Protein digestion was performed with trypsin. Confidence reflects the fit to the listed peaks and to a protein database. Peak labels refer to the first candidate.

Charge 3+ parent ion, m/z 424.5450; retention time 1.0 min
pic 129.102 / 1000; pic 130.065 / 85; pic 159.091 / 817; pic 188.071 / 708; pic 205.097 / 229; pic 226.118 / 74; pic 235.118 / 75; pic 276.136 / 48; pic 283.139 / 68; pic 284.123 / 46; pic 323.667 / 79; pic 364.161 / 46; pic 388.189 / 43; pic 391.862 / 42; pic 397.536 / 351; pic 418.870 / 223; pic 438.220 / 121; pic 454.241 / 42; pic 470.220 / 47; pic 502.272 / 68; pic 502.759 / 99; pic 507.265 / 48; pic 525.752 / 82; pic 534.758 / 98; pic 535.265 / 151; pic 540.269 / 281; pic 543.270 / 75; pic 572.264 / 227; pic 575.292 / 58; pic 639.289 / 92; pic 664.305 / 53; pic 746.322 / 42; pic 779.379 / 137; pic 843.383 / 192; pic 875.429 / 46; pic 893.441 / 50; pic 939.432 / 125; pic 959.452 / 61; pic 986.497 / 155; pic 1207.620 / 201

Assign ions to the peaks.
159.09: immonium W, 205.10: y1, 283.14: b3-18, 284.12: b3-17, 323.67: b6-17^2+, 364.16: int. PHE, 388.19: b7-17^2+, 418.87: precursor-17^3+, 470.22: b8^2+, 525.75: b9-17^2+, 540.27: y9-64^2+, 572.26: y9^2+, 639.29: int. PHEM[Oxidation]K, 746.32: y5, 779.38: y6-64, 843.38: y6, 875.43: b8-64, 939.43: b8

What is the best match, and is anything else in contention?
KGDKPHEM[Oxidation]KW (prob. 99%)

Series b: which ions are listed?
b8.

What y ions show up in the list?
y1, y5, y6 and y9.